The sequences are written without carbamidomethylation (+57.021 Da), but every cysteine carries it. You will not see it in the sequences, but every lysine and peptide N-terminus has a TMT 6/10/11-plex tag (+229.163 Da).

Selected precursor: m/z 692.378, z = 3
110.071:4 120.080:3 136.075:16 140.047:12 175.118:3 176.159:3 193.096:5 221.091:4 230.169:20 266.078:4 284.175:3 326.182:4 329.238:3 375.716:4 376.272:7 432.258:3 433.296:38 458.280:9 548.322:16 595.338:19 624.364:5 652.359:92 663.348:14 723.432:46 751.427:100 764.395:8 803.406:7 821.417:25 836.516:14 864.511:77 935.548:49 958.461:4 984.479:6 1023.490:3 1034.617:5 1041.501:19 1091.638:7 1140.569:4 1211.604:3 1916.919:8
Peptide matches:
1. LDHGVLAVGYGTDDGK, secure, 99%
Modified residues: only the fixed ones | Formula: C86[13C]8H149N21[15N]2O29 | Intensity explained: 92% | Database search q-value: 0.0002 | Protein: Cathepsin L (NEMVEDRAFT_v1g181181, A7RRL9) | Position in protein: 276-291 | Taxon: Nematostella vectensis | Residues the ladder does not order: L1-D2
Ions assigned:
110.071 4 imm H
120.080 3 unknown
136.075 16 imm Y
140.047 12 unknown
175.118 3 unknown
176.159 3 unknown
193.096 5 internal GY-28
221.091 4 internal GY
230.169 20 whole tag
266.078 4 unknown
284.175 3 unknown
326.182 4 unknown
329.238 3 unknown
375.716 4 unknown
376.272 7 y1
432.258 3 unknown
433.296 38 y2
458.280 9 b2
548.322 16 y3
595.338 19 b3
624.364 5 a4
652.359 92 b4
663.348 14 y4
723.432 46 a5
751.427 100 b5
764.395 8 y5
803.406 7 y6-18
821.417 25 y6
836.516 14 a6
864.511 77 b6
935.548 49 b7
958.461 4 unknown
984.479 6 y7
1023.490 3 y8-18
1034.617 5 b8
1041.501 19 y8
1091.638 7 b9
1140.569 4 y9
1211.604 3 y10
1916.919 8 unknown

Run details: The origin of the sample is Nematostella vectensis. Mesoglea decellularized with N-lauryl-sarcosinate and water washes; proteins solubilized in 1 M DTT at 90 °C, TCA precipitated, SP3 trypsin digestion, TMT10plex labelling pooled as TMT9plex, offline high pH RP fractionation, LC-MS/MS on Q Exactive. The enzyme used for digestion was trypsin. Acquisition was done on Q Exactive.